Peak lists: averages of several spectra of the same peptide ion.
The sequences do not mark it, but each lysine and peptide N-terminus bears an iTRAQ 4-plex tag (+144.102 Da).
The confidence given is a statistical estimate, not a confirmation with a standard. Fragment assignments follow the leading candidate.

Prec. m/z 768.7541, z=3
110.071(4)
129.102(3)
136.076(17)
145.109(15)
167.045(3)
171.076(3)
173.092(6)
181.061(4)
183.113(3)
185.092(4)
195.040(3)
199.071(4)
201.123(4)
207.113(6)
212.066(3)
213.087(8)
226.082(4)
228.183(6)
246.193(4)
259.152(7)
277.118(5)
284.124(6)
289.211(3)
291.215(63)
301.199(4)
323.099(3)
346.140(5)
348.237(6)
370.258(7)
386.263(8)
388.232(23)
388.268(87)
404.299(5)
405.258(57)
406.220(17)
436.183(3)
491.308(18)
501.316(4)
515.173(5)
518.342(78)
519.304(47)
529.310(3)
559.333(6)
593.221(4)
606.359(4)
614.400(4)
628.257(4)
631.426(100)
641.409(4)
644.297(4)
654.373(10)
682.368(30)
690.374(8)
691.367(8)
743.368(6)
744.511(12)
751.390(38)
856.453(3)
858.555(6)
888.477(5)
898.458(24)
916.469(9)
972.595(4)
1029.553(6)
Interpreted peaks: 291.22 = y_1+ +K | 405.26 = y_2+ +N | 518.34 = y_3+ +L | 631.43 = y_4+ +L | 744.51 = y_5+ +I | 858.56 = y_6+ +N | 972.60 = y_7+ +N | 259.15 = b_1+ +N | 406.22 = b_2+ +F | 519.30 = b_3+ +L | 682.37 = b_4+ +Y | 916.47 = b_6+ +SF | 1029.55 = b_7+ +L | 388.23 = y_2-NH3+ | 501.32 = y_3-NH3+ | 614.40 = y_4-NH3+ | 751.39 = b_5-H2O+ | 898.46 = b_6-H2O+ | 491.31 = a_3+ | 654.37 = a_4+ | 888.48 = a_6+ | 183.11 = int. LS-H2O | 201.12 = int. LS | 136.08 = immonium Y | 145.11 = intact tag
Sequence: NFLYSFLSSENNILLNK, probability 99%
Mods: only the fixed ones
Elemental formula: C101[13C]6H166N24[15N]2O30
Calculated monoisotopic mass: 2303.2405 Da
Share of listed intensity explained: 69%
Backbone bonds with an ion: 13 of 16

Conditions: Sample from Plasmodium falciparum. Fragmentation type: HCD.